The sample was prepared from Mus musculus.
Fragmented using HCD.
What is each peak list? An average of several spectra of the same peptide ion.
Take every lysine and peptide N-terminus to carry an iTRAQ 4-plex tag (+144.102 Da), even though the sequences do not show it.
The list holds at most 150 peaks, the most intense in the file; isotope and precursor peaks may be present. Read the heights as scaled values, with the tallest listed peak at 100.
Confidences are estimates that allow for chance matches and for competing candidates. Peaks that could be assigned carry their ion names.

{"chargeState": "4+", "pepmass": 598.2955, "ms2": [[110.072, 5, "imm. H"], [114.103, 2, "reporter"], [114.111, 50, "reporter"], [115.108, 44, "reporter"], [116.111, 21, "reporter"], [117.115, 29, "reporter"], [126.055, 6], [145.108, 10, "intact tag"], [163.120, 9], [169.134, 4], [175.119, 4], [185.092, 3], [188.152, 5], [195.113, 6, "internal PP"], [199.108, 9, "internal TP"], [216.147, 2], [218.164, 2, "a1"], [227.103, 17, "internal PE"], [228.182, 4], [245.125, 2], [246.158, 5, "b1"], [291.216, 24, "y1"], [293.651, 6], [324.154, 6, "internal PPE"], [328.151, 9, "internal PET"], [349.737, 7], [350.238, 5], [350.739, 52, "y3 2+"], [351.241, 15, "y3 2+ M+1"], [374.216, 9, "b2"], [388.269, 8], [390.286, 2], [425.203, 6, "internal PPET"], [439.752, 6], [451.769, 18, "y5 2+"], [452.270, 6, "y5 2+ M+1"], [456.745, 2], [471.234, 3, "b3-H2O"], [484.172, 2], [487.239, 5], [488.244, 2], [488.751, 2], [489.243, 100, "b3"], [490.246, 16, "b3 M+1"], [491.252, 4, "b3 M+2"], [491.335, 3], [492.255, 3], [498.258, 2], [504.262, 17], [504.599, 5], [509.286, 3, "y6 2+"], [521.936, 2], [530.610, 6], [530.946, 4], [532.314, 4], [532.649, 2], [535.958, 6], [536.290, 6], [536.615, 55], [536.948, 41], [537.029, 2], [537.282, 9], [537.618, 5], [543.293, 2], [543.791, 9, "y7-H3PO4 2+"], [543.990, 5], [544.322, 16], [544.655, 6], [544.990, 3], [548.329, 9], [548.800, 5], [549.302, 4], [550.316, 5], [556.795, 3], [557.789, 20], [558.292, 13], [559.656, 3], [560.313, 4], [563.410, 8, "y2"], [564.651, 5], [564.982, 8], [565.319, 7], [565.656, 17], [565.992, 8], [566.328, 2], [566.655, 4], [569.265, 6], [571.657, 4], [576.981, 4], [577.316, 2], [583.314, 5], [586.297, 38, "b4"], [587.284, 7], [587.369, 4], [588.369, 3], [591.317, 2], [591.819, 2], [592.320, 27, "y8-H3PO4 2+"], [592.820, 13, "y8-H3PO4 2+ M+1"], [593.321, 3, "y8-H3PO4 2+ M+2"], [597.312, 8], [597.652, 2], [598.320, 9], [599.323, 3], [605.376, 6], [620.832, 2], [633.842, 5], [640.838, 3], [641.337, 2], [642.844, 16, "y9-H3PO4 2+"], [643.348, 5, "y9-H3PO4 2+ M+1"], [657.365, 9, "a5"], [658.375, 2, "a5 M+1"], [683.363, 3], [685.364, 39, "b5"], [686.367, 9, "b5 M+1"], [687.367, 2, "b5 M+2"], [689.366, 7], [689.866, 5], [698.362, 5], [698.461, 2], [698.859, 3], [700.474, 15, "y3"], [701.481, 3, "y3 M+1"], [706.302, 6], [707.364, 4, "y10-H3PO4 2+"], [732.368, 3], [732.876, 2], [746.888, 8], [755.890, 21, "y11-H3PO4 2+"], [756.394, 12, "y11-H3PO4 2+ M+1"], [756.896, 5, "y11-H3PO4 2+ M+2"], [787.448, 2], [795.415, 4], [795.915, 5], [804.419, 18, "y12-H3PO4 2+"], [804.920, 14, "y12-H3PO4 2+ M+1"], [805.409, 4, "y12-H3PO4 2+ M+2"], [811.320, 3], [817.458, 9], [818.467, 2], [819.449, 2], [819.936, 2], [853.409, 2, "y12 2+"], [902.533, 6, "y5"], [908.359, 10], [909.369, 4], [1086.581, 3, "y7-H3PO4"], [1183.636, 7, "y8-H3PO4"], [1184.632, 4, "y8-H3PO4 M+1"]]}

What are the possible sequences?
TQDPVPPETPS(ph)DSDHKK
Estimated probability: 98%

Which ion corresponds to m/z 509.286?
The signal at m/z 509.286 corresponds to y6 2+, namely the last 6 residues (DSDHKK), charge 2+.

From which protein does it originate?
Mediator of RNA polymerase II transcription subunit 19 (Med19, Q8C1S0), residues 184 to 200.

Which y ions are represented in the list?
y1, y2, y3, y5, y6 and y12.

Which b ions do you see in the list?
b1, b2, b3, b4 and b5.